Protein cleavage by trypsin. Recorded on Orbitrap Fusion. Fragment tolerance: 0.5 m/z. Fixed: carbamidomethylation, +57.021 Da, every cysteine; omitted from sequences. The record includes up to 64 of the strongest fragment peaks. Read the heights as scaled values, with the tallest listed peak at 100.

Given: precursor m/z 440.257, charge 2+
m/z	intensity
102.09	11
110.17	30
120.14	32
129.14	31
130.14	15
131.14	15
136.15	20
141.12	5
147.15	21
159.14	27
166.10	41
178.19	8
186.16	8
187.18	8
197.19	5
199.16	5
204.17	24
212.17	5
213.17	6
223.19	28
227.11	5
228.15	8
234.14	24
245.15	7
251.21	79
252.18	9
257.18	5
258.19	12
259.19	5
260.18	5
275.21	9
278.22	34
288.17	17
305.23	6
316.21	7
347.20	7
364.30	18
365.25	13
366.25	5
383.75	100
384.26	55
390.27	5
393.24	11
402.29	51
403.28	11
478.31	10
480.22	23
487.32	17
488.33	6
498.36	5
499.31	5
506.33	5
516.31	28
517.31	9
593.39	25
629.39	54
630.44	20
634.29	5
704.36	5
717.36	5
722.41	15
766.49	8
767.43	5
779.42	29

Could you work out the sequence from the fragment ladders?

The precursor at m/z 440.257, charge 2+, has a neutral mass of 878.499 Da.

The y series goes from the C-terminus, and its starting value is water plus a proton (19.018):
y1 147.15: +128.13 = K/Q
y2 204.17: +57.02 = G
y3 305.23: +101.06 = T
y4 402.29: +97.06 = P
y5 516.31: +114.02 = N
y6 629.39: +113.08 = L/I
y7 766.49: +137.10 = H
From: last y ion; to: whole peptide (MH+); difference: 113.02 = L/I

From a start of one proton (1.007), the b ions read from the N-terminal end:
b2 251.21: +250.20 = possibly H + L/I, or S + Y
b3 364.30: +113.09 = L/I
b4 478.31: +114.01 = N

The matched peptide is IHINPTGK, calculated mass 878.497 Da. The mass differences alone cannot distinguish L from I or K from Q.

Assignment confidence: 99%
Peak assignments: 383.75: y7++, 251.21: b2, 629.39: y6, 402.29: y4, 129.14: y1-H2O, 110.17: immonium H, 516.31: y5, 223.19: a2, 204.17: y2, 147.15: y1, 630.44: y6 iso1, 364.30: b3, 288.17: y3-NH3 or b5++, 403.28: y4 iso1, 478.31: b4, 517.31: y5 iso1, 766.49: y7, 187.18: y2-NH3, 186.16: y2-H2O, 347.20: b3-NH3, 305.23: y3, 767.43: y7 iso1, 498.36: y5-H2O